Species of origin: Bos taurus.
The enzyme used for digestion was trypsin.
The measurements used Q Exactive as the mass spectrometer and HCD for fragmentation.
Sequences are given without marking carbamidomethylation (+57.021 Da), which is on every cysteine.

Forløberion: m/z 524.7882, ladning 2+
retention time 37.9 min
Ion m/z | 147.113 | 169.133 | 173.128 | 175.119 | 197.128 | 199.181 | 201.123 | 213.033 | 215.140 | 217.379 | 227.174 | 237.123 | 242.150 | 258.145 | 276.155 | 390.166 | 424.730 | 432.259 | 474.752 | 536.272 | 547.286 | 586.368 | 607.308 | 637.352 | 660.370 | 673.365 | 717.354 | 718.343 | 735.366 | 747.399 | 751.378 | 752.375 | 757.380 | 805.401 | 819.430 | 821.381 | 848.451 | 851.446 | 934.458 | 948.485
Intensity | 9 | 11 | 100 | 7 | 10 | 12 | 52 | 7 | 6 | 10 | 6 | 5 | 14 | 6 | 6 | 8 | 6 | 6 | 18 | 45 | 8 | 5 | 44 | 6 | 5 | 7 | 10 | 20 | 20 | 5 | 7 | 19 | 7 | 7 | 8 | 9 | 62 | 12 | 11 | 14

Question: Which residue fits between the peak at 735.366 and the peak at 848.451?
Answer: The two peaks differ by 113.085; this matches leucine or isoleucine (L/I), residue mass 113.084.

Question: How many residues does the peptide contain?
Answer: The peptide has 9 residues.

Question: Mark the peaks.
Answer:
147.11  y1
173.13  a2
201.12  b2
242.15  internal IQ
258.15  y2-H2O
276.16  y2
390.17  internal PYE
424.73  y7 2+
536.27  y4
607.31  y5
717.35  y6-H2O
718.34  y6-NH3
735.37  y6
848.45  y7

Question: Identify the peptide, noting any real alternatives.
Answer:
1) TVIQAPYEK, probability 99%

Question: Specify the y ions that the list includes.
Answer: y1, y2, y4, y5, y6 and y7.